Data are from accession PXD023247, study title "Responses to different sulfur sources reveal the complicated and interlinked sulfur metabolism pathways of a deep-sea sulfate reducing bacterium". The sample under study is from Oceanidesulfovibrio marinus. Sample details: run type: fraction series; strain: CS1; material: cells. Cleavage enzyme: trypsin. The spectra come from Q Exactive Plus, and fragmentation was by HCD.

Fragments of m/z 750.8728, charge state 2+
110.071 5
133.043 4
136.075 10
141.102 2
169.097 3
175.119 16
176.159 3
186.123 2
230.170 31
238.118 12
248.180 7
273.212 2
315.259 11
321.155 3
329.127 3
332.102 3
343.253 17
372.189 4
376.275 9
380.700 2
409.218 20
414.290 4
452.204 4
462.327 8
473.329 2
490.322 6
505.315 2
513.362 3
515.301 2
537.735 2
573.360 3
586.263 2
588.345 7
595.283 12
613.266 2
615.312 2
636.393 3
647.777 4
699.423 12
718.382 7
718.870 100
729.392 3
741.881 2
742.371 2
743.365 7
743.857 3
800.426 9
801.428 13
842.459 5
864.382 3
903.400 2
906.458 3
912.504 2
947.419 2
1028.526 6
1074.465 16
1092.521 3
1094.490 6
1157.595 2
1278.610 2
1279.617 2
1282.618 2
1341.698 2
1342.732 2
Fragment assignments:
mz,ion
718.870,p-CH4SO 2+
230.170,tag ion
409.218,y3
343.253,b1
175.119,y1
595.283,y5
315.259,a1
136.075,imm Y
462.327,a2
1094.490,y10-CH4SO
1028.526,b8-CH4SO
490.322,b2
842.459,b6-CH4SO
864.382,y8
1092.521,b8
573.360,b3-CH4SO
906.458,b6
321.155,y2-NH3
947.419,y9-CH4SO
Best match: [+229.1629]-IFM[+15.9949]GPDADAYR
P(correct): 99%
Modified residues: a TMT 6/10/11-plex tag on the N-terminus and oxidation on M3 | Calculated mass: 1499.7282 Da | Precursor error: +1.9 ppm | Matched intensity: 58% | Bonds covered: 6 of 10 | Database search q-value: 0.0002 | Protein's organism: Oceanidesulfovibrio marinus